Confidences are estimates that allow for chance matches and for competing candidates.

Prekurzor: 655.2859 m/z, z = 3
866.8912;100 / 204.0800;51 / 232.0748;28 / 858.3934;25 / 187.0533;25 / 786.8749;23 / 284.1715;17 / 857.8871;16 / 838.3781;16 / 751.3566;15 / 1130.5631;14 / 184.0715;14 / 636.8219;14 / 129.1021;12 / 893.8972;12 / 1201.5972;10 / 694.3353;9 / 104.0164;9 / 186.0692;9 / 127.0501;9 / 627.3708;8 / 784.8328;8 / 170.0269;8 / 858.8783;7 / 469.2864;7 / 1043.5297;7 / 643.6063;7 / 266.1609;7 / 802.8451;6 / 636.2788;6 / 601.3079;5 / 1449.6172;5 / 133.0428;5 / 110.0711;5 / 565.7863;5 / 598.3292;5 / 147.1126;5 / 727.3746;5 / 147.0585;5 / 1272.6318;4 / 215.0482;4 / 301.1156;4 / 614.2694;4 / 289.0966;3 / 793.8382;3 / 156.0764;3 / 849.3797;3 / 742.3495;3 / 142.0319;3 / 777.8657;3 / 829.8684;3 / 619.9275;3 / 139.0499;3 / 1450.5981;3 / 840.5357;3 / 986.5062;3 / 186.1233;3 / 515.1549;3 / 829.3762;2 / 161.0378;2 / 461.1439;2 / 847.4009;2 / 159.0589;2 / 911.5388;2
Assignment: GC(pam)GCANDAASGKMEEGKHK
ID confidence: medium
Observed mass: 1962.836 Da
Interpreted peaks: 110.0711 immonium H | 129.1021 y1-H2O | 133.0428 int GC-CO | 147.1126 y1 | 161.0378 int GC | 186.1233 int GK | 204.0800 a2 | 232.0748 b2 | 266.1609 y2-H2O | 284.1715 y2 | 289.0966 b3 | 301.1156 int AND | 469.2864 y4 | 565.7863 y10^2 | 598.3292 y5 | 601.3079 y11^2 | 636.2788 y18^3 | 636.8219 y12^2 | 694.3353 y13^2 | 727.3746 y6 | 742.3495 y14-H2O^2 | 751.3566 y14^2 | 777.8657 y15-H2O^2 | 786.8749 y15^2 | 829.3762 y16-H2O^2 | 829.8684 y16-NH3^2 | 838.3781 y16^2 | 857.8871 y17-H2O^2 | 858.3934 y17-H2O^2 13C | 866.8912 y17^2 | 986.5062 y8 | 1043.5297 y9 | 1130.5631 y10 | 1201.5972 y11 | 1272.6318 y12

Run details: The sample under study is from Akkermansia muciniphila ATCC BAA-835. Recorded for this sample: strain: MucT (ATCC BAA-835); material: cells; medium: basal medium; treatment: vehicle control; time: 21 h. Cleavage enzyme: trypsin. Spectra were acquired by HCD fragmentation; the instrument was Orbitrap Exploris 480.